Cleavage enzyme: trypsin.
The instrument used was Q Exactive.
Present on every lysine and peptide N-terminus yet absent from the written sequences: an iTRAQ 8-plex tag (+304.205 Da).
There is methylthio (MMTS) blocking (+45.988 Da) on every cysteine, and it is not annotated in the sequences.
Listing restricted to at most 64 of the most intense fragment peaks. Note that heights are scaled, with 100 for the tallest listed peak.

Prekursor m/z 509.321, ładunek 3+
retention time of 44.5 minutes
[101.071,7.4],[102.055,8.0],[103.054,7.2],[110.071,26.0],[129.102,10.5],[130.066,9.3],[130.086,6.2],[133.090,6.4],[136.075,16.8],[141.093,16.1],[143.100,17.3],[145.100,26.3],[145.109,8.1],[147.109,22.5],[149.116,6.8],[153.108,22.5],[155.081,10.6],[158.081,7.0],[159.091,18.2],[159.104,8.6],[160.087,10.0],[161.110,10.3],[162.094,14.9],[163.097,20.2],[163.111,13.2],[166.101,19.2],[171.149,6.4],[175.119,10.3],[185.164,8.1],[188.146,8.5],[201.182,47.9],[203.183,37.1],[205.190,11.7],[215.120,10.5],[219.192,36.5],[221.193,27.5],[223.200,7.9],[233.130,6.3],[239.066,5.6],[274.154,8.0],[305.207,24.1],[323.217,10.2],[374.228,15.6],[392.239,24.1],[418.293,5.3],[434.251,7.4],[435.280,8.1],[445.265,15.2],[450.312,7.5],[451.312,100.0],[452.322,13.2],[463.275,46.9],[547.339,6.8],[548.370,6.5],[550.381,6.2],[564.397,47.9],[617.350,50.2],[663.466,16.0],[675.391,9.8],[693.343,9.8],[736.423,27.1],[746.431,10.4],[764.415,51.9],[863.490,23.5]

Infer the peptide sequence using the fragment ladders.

The precursor sits at m/z 509.321 with charge 3+, so the neutral mass is 1524.941 Da.

y ladder as read from the C-terminus, with water plus a proton (19.018) as the base:
y1 451.312: +432.294 = K(+304.21)
y2 564.397: +113.085 = L/I
y3 663.466: +99.069 = V
MH+ exceeds the last y ion by 862.48, corresponding to an unread stretch

In the b series, reading runs from the N-terminus and begins at a proton (1.007):
b1 392.239: +391.232 = S with the terminal +304.21
b2 463.275: +71.036 = A
b4 617.350: +154.075 = possibly G + P
b5 764.415: +147.065 = F
b6 863.490: +99.075 = V
Last b ion to whole peptide (MH+, less water): 644.45 = an unread stretch

The steps fix SA[gap 154.075]FVVLK, where a mass stands for residues that they leave open. Mass does not tell L from I, so L stands for either.

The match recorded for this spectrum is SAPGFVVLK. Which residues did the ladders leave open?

Gap 154.075 -> PG (154.074)
Peptide mass: 1524.949 Da (calculated).

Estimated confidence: secure, 99%
Annotated peaks: 305.21 [cleaved tag]; 392.24 [b1]; 435.28 [a2]; 445.27 [b2-H2O]; 451.31 [y1]; 463.28 [b2]; 564.40 [y2]; 617.35 [b4]; 663.47 [y3]; 736.42 [a5]; 764.42 [b5]; 863.49 [b6]